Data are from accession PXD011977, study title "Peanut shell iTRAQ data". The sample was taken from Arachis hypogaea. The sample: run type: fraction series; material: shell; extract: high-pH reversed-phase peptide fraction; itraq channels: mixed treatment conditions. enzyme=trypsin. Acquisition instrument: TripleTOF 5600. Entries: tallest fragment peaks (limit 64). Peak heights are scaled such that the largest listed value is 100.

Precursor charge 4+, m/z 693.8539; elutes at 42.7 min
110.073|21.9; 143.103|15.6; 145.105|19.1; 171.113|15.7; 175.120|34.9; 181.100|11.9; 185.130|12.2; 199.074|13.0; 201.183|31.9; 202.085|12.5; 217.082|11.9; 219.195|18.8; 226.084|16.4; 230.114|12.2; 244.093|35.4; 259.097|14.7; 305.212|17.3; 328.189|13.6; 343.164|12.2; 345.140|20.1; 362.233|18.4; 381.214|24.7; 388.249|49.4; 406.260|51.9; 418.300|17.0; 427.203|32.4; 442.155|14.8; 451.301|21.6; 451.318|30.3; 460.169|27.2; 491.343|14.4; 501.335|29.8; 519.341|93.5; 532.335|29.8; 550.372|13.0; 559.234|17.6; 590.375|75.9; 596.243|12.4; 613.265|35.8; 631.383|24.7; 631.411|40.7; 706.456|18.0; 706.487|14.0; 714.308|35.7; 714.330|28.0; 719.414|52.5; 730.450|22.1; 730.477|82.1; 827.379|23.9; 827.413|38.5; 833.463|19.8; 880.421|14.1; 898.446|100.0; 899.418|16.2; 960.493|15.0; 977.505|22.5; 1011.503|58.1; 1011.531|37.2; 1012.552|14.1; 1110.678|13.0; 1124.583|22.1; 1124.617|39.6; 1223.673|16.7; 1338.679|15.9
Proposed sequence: [iTRAQ8plex]-TLAENSGLDTQDVIIALTGEHDR [secure, 99%]
Molecular formula: C110[13C]7H194N33[15N]O43; Precursor error: -13.7 ppm; Bonds covered: 16 of 22; Protein match: T-complex protein 1 subunit zeta (Ahy_A04g017088, A0A445D9Y2); Residues: 484-506; Species: Arachis hypogaea; Precursor neutral mass: 2771.386 Da; Stretches of unproven order: S6-G7, L8-Q11, G19-E20, H21-D22
Peak annotations:
immonium H: 110.073
int GL: 171.113
y1: 175.120
int DT: 217.082
int TQ: 230.114
int EN: 244.093
whole tag: 305.212
int DTQ: 345.140
b1: 406.260
y3: 427.203
a2: 491.343
b2-18: 501.335
b2: 519.341
b3: 590.375
y5-17: 596.243
y5: 613.265
y6: 714.308
b4: 719.414
y7: 827.413
b5: 833.463
y8-18: 880.421
y8: 898.446
b7-17: 960.493
b7: 977.505
y9: 1011.531
y10: 1124.617
y11: 1223.673
y12: 1338.679